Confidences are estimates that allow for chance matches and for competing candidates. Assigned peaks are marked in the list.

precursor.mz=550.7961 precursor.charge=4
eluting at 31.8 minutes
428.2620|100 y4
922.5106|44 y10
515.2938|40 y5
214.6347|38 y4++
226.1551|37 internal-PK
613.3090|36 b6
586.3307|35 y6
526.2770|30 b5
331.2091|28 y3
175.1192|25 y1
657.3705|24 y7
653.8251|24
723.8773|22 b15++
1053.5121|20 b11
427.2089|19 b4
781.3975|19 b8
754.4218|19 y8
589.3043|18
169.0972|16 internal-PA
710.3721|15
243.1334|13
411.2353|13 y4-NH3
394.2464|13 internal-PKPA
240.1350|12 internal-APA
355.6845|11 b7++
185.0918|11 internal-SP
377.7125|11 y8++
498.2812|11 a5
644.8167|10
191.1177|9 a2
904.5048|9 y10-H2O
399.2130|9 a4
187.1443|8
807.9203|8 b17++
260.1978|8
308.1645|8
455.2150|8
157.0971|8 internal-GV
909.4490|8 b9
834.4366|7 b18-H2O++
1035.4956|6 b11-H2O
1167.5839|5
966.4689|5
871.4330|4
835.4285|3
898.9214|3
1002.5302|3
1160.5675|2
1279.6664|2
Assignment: FAAHVSPAQGSPKPAPAASPGVR
P(correct): 0.99
PTMs: none
Formula: C98H154N30O28
Error: +0.2 ppm
Bonds covered: 15 of 22
Source protein: Transcription factor EB (Tfeb, Q9R210)
Organism: Mus musculus
Measured neutral mass: 2199.155 Da

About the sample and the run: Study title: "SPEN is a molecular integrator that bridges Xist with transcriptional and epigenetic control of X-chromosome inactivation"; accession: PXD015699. The material is from Mus musculus. Sample conditions: material: nuclear extract; extract: GFP-trap immunoprecipitate. The peptides result from digestion with trypsin. How were the spectra acquired? On Q Exactive HF-X, using HCD.